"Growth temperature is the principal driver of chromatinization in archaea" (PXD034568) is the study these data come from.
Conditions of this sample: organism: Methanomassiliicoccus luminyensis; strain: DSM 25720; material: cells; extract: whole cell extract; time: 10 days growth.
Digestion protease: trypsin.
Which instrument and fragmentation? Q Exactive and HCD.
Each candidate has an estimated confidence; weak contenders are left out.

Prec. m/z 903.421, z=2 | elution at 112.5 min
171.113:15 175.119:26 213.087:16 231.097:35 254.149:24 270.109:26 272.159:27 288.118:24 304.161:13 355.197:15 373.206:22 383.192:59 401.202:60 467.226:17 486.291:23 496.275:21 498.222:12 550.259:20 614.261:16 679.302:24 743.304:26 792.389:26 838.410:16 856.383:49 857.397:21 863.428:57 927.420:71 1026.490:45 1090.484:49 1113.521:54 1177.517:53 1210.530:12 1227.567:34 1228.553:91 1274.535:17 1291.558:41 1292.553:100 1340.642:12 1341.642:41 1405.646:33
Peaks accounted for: y1 = 175.119; y2 = 304.161; y3 = 467.226; y4 = 614.261; y5 = 743.304; y6 = 856.383; y7 = 927.420; y8 = 1090.484; y9 = 1177.517; y10 = 1292.553; y11 = 1405.646; b2 = 171.113; b3 = 272.159; b4 = 401.202; y4-CH4SO = 550.259; y5-CH4SO = 679.302; y6-CH4SO = 792.389; y7-CH4SO = 863.428; y8-CH4SO = 1026.490; y9-CH4SO = 1113.521; y10-CH4SO = 1228.553; y10-H2O = 1274.535; b3-H2O = 254.149; b4-H2O = 383.192; b5-H2O = 496.275; a4 = 373.206; int. TE-H2O = 213.087; int. TE = 231.097; int. GTE-H2O = 270.109; int. GTE = 288.118
ID: LGTEIN(deam)SYALEM(ox)YER
Certainty: likely
Alternatives: LGTEINSYALEM(ox)YER selected as M+1 (unlikely)
Either deamidation, or the instrument picked a heavier isotope.
Precursor neutral mass: 1804.827 Da